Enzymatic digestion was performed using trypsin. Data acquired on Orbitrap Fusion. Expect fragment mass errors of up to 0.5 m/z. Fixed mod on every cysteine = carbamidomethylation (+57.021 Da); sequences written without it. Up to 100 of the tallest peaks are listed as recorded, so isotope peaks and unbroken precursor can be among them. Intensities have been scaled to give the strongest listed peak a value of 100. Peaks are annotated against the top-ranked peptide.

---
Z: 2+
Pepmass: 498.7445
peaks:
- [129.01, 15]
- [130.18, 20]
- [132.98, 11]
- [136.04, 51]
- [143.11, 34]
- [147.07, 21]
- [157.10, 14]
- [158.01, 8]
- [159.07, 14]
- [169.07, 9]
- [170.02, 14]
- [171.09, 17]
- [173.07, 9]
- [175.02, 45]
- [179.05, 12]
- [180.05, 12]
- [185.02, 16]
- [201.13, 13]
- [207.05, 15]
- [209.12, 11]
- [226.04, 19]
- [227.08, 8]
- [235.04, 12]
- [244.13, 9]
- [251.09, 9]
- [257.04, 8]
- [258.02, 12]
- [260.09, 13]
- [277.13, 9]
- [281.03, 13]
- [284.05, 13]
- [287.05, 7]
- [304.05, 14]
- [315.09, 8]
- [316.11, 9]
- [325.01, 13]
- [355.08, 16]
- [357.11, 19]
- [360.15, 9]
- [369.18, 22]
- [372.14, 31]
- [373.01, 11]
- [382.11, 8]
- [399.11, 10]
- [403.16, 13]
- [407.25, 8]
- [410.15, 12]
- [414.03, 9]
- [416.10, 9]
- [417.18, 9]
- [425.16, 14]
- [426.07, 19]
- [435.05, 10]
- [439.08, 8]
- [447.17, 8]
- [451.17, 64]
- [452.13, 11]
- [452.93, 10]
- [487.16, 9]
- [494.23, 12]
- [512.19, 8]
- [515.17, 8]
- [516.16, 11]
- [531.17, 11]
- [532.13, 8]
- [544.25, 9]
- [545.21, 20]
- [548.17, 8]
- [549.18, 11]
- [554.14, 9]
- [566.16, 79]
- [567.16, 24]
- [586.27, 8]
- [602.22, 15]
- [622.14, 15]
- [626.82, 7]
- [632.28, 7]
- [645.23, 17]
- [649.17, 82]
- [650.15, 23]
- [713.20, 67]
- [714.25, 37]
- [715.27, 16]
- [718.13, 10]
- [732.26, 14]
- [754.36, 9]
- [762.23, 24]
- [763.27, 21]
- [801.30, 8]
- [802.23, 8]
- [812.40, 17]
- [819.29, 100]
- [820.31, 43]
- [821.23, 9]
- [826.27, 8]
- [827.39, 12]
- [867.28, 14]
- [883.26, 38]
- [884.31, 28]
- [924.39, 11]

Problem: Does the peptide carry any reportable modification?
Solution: Yes, the peptide bears oxidation on M4.

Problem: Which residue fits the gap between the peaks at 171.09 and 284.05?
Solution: Between the peaks lies a gap of 112.96, matching leucine or isoleucine (L/I), for which the residue mass is 113.08.

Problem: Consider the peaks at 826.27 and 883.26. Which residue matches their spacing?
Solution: The observed gap, 56.99, agrees with the residue mass of glycine (G), 57.02.

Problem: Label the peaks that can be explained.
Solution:
- a2, 143.11
- b2, 171.09
- y1, 175.02
- b3, 284.05
- y2-NH3, 287.05
- y2, 304.05
- y3, 451.17
- y3 M+1, 452.13
- y4-H2O, 548.17
- y4-NH3, 549.18
- y4, 566.16
- y4 M+1, 567.16
- y5, 713.20
- y5 M+1, 714.25
- y6, 826.27
- y7, 883.26

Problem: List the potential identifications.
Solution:
1. LGIM[Oxidation]DFER, probability 0.99

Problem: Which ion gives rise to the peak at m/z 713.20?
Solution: Identity of m/z 713.20: y5 - the last 5 residues (MDFER), charge 1+.

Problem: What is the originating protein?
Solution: Serine--tRNA ligase (serS, Q10YR2), residues 151 to 158.

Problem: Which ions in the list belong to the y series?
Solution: y1, y2, y3, y4, y5, y6 and y7.